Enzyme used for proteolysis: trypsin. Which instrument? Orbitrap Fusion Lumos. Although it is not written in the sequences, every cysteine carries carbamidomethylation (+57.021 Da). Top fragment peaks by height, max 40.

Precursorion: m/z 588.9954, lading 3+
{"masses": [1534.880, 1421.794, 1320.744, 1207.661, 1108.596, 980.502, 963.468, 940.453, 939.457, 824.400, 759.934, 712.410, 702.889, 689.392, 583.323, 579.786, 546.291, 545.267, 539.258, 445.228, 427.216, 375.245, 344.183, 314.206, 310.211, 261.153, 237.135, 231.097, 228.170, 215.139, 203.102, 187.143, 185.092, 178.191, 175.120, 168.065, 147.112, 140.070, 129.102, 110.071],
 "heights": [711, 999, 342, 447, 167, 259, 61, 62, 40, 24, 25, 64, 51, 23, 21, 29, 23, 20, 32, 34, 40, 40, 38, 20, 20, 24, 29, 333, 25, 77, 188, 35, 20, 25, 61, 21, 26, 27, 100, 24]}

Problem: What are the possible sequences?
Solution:
1. TEITIVKPQESAHRR	0.99

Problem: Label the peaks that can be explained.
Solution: y1 at 175.120; y8 at 980.502; y9 at 1108.596; y10 at 1207.661; y11 at 1320.744; y12 at 1421.794; y13 at 1534.880; b2 at 231.097; b3 at 344.183; b4 at 445.228; y8-NH3 at 963.468; y9-NH3 2+ at 546.291; y12-NH3 2+ at 702.889; b4-H2O at 427.216; a2 at 203.102; parent-NH3 3+ at 583.323; internal-IT-CO at 187.143; internal-IT at 215.139; internal-VK at 228.170; internal-TIV at 314.206; H immonium at 110.071